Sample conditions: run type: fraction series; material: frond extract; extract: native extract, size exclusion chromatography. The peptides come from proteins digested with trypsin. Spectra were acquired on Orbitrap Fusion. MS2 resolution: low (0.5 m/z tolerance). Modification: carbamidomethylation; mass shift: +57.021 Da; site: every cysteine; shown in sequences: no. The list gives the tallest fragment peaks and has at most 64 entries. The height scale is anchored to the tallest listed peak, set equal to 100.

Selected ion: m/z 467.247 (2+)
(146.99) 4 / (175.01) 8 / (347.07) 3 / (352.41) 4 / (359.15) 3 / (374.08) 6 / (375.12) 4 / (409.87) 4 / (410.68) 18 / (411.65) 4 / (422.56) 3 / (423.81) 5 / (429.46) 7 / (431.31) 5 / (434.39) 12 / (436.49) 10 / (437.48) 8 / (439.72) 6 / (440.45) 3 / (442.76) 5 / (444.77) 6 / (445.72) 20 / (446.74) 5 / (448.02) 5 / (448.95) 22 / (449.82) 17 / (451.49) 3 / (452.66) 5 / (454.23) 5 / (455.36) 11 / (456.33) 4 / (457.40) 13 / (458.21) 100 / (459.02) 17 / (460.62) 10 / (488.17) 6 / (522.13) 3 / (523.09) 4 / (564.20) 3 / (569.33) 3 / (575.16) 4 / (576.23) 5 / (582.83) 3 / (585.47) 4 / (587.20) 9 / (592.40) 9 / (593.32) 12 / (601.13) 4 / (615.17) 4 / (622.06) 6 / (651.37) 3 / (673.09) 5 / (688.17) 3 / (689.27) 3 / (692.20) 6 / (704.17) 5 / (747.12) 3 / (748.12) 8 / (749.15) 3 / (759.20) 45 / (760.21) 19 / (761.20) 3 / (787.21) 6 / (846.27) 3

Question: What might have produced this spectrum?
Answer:
1. SSGDVELVK - almost certain

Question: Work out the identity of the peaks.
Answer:
458.21 → p-H2O++
759.20 → y7+
760.21 → y7+ iso1
587.20 → y5+
175.01 → b2+
488.17 → y4+
787.21 → b8+
575.16 → b6+
347.07 → b4+
688.17 → b7+
359.15 → y3+
846.27 → y8+

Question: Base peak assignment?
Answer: That's p-H2O++ at m/z 458.21, in other words the whole peptide after loss of water.

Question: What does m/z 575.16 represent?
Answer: The peak at m/z 575.16 comes from b6+, that is, the first 6 residues (SSGDVE), charge 1+.